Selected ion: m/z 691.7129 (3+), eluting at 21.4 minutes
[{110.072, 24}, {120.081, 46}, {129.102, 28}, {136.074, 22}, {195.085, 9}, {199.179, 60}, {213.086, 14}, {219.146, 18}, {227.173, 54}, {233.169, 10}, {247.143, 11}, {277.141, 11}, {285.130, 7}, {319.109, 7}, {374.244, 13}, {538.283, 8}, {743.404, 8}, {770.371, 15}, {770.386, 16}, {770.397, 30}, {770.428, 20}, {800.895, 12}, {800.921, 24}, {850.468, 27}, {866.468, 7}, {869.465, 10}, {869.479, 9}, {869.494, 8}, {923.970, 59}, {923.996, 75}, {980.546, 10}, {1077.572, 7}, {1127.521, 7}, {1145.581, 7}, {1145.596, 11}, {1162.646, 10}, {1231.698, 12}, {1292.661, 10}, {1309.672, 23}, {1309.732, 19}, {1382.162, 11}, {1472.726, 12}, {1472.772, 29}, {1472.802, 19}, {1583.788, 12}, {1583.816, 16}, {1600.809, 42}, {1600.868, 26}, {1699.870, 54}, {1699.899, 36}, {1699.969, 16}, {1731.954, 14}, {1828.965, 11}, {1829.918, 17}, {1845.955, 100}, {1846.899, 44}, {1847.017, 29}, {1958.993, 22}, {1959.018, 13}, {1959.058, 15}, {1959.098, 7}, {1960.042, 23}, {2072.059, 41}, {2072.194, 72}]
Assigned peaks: 770.40 -> y(6) | 869.47 -> y(7) +V | 1162.65 -> y(9) +HR | 1309.67 -> y(10) +F | 1472.77 -> y(11) +Y | 1600.81 -> y(12) +Q | 800.92 -> y(12)++ | 1699.87 -> y(13) +V | 850.47 -> y(13)++ | 1846.90 -> y(14) +F | 923.97 -> y(14)++ | 1960.04 -> y(15) +L | 980.55 -> y(15)++ | 227.17 -> b(2) +IL | 374.24 -> b(3) +F | 1145.60 -> y(9)-NH3 | 1292.66 -> y(10)-NH3 | 1583.79 -> y(12)-NH3 | 1828.97 -> y(14)-H2O | 1829.92 -> y(14)-NH3 | 199.18 -> a(2) | 219.15 -> FV-CO internal | 247.14 -> FV internal | 285.13 -> FH internal | 538.28 -> PFHR internal | 110.07 -> Imm-H | 120.08 -> Imm-F | 136.07 -> Imm-Y
Suggested sequence: ILFVQYFHRVPFHRVD
Conf.: confident
Could also be: none close
PTMs: none | Molecular formula: C101H145N27O21 | Share of listed intensity explained: 49% | From protein: Galectin-9 (LGALS9, O00182) | Species: Homo sapiens | Neutral mass: 2072.117 Da | Order taken from the database: H8-R9, P11-D16

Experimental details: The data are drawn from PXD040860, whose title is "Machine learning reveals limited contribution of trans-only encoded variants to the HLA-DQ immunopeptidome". Species: Homo sapiens. Conditions of this sample: run type: fraction series; strain: IHW09060; material: HLA-homozygous B lymphoblastoid cells; medium: RPMI with 15% fetal bovine serum and sodium pyruvate; extract: HLA-DQ-bound peptides (SPVL3 antibody affinity eluate); fraction: RP-HPLC fraction 24. No protease step here; the peptides were measured undigested. The mass spectrometer used for acquisition was TripleTOF 5600.